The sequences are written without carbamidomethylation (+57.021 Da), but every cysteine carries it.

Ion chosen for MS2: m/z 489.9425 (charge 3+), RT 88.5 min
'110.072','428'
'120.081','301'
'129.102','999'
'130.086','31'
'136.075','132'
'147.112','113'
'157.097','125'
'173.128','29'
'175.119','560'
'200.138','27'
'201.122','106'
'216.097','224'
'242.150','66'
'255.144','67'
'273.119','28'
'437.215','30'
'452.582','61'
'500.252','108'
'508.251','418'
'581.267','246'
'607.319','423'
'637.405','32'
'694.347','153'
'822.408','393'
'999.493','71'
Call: KLQVPAHLGYGER
Assignment confidence: 0.90
Formula: C66H106N20O18 | Calculated monoisotopic mass: 1466.7994 Da | Explained intensity: 33% | Backbone bonds with an ion: 5 of 12 | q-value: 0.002 | Source protein: Peptidyl-prolyl cis-trans isomerase (PP_4313, Q88EY7) | Position in protein: 75-87 | Precursor neutral mass: 1466.806 Da | Stretches of unproven order: K1-V4, P5-A6, G9-E12
Explained peaks: 175.12 y1+ | 581.27 y5+ | 694.35 y6+ | 999.49 y9+ | 500.25 y9++ | 637.41 b6+ | 110.07 Imm-H | 136.08 Imm-Y

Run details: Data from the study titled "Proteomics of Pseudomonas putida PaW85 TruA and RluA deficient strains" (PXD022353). Taxonomy: Pseudomonas putida KT2440. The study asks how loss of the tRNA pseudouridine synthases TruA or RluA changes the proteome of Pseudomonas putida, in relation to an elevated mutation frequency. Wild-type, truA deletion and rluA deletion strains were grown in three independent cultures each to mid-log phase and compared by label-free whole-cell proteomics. Sample details: strain: PaW85 (KT2440 isogenic); material: whole cells; genotype: truA deletion; medium: M9 glucose + casamino acids; time: mid-log phase. The enzyme used for digestion was trypsin. Acquisition was done on LTQ Orbitrap XL.